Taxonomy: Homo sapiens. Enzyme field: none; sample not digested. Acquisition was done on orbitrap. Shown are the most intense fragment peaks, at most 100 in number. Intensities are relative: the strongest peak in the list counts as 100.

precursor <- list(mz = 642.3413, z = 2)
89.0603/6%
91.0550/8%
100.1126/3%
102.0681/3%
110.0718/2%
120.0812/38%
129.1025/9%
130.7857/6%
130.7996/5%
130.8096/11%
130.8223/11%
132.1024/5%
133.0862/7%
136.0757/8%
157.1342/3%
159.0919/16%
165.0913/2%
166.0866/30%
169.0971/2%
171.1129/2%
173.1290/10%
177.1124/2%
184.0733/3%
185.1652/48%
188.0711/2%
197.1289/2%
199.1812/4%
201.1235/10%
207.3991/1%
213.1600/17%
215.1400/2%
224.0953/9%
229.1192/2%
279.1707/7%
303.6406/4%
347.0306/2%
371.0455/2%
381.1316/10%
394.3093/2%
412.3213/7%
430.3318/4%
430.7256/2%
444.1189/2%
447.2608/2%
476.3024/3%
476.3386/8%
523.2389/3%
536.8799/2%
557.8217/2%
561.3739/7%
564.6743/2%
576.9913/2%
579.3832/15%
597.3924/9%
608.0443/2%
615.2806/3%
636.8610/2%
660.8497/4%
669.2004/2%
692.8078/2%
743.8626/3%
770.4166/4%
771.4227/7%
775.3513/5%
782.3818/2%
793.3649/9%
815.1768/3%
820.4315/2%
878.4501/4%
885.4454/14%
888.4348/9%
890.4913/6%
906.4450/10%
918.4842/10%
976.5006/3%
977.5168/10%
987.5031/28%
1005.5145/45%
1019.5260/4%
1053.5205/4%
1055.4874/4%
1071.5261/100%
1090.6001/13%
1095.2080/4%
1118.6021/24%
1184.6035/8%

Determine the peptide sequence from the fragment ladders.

Precursor neutral mass is 1282.668 Da (m/z 642.3413, charge state 2+).

y ions read from the C-terminal end; the starting point is water plus a proton (19.018):
y1 166.0866: +147.0688 = F
y2 279.1707: +113.0841 = L/I
y ion 770.4166: +491.2459 = residues not identified by this step
y ion 885.4454: +115.0288 = D
y ion 1071.5261: +186.0807 = W
y ion 1184.6035: +113.0774 = L/I
Last y ion to whole peptide (MH+): 99.07 = V

For the b series, read from the N-terminus and start from a proton (1.007):
b2 213.1600: +212.1527 = a gap that fits L/I + V (order open)
b ion 771.4227: +558.2627 = residues not identified by this step
b ion 918.4842: +147.0615 = F
b ion 1005.5145: +87.0303 = S
b ion 1118.6021: +113.0876 = L/I
Last b ion to whole peptide (MH+, less water): 147.06 = F

Across the two ladders, b 771.4227 to the complement of y 770.4166: 257.16 = a gap that fits E + K, or R + T (order open)

These steps get as far as VLWD[257.16 Da]FSLF, leaving the gaps open. Mass does not tell L from I, so L stands for either.

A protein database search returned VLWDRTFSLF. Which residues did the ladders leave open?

257.16 = RT (calculated 257.149)
Total: 1282.671 Da calculated, 1282.668 Da from the precursor.

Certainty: 0.99
Fragment assignments:
* 120.0812 = Imm-F
* 159.0919 = Imm-W
* 166.0866 = y(1)
* 173.1290 = int(SL-CO)
* 185.1652 = a(2)
* 201.1235 = int(SL)
* 213.1600 = b(2)
* 279.1707 = y(2)
* 770.4166 = y(6)
* 771.4227 = b(6)
* 885.4454 = y(7)
* 890.4913 = a(7)
* 918.4842 = b(7)
* 977.5168 = a(8)
* 987.5031 = b(8)-H2O
* 1005.5145 = b(8)
* 1053.5205 = y(8)-H2O
* 1071.5261 = y(8)
* 1090.6001 = a(9)
* 1118.6021 = b(9)
* 1184.6035 = y(9)